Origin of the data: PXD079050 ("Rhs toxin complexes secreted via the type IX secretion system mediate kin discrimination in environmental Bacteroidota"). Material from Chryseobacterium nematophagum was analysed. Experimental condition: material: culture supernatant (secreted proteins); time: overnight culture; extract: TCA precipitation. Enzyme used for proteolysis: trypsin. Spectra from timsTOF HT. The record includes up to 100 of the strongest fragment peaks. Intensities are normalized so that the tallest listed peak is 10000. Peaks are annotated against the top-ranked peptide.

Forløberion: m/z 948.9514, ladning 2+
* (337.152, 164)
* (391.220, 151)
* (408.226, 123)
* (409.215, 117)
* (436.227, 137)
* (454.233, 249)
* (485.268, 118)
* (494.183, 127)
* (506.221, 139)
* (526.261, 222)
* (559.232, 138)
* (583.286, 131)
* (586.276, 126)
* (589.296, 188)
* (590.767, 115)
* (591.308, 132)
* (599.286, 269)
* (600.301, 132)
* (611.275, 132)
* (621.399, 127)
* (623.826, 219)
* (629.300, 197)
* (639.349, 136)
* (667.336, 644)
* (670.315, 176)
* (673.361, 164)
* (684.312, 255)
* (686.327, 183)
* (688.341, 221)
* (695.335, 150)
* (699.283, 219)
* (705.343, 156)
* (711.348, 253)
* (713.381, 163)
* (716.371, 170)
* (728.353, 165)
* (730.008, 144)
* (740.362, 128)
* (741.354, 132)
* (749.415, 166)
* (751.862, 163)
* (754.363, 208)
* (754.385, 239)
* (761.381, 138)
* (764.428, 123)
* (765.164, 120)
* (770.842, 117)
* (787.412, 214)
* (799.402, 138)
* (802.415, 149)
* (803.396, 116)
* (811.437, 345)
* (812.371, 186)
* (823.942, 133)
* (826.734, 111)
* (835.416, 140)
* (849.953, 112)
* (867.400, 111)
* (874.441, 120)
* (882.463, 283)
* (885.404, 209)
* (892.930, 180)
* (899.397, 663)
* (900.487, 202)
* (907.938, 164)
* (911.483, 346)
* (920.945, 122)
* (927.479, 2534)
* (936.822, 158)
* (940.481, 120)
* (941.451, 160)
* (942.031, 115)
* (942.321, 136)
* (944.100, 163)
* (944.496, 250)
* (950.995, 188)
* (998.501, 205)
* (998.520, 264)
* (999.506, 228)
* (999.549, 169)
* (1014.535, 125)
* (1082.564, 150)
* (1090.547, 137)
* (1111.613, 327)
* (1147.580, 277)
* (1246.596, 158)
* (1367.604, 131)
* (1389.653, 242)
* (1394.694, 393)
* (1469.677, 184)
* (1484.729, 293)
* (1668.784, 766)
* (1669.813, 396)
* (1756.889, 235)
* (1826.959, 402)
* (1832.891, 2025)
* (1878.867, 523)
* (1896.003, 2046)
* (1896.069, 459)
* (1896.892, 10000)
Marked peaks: y6 (699.28), y7 +L (812.37), y8 +S (899.40), y12 (1367.60), y12 2+ (684.31), y15 +SLT (1668.78), b6 (667.34), b7 +S (754.36), b8 +M (885.40), b9 +I (998.50), b14 2+ (751.86), b8-H2O (867.40), a6 (639.35), parent (1896.89), b9 isotope (999.51)
Peptide candidates:
  DLSLTHSMISLGSC[+57.0215]TM[+15.9949]K (confidence 0.90)
Formula: C77H133N21O28S3
Theoretical neutral mass: 1895.8791 Da
Backbone bonds with an ion: 9 of 16
Species: Chryseobacterium nematophagum
Order not fixed by the main ion series: D1-L2, S3-T5, G12-C14, T15-K17